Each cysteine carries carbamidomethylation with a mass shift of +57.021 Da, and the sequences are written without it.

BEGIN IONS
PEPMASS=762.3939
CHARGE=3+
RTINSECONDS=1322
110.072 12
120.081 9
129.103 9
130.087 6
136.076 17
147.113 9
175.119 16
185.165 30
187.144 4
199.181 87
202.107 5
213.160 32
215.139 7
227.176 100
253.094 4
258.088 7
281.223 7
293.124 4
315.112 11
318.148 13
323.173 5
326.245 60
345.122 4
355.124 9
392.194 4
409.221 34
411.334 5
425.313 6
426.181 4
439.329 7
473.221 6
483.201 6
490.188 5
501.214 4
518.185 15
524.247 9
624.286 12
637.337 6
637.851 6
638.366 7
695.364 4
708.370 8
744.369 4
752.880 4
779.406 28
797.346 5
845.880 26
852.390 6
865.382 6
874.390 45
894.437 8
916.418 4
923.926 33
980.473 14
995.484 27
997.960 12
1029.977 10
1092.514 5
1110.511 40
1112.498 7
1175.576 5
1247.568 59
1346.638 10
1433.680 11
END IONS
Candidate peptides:
* LLVIVGPCSVHDTDAALDYAR (50%)
* LLVIVGPCSVHDTDAAIDYAR (50%)
Observed mass: 2284.160 Da
Annotated peaks (first sequence): imm. H (110.072); imm. Y (136.076); y1 (175.119); int LV-CO (185.165); a2 (199.181); int LV (213.160); b2 (227.176); int HD (253.094); int GPC (315.112); b3 (326.245); int PCS (345.122); y3-NH3 (392.194); y3 (409.221); a4 (411.334); int LVIV (425.313); b4 (439.329); y4 (524.247); y11++ (624.286); y5 (637.337); y6 (708.370); y7 (779.406); y14++ (797.346); y15++ (845.880); y16-H2O++ (865.382); y16++ (874.390); y8 (894.437); y17++ (923.926); y18++ (980.473); y9 (995.484); y10 (1110.511); y11 (1247.568); y12 (1346.638); y13 (1433.680)

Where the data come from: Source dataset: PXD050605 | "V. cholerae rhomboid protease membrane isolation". This one is from Vibrio cholerae O1 biovar El Tor str. N16961. Experimental condition: strain: N16961; material: membrane fraction; fraction: gel band 10. Digested with trypsin. Note that the instrument was Orbitrap Fusion Lumos.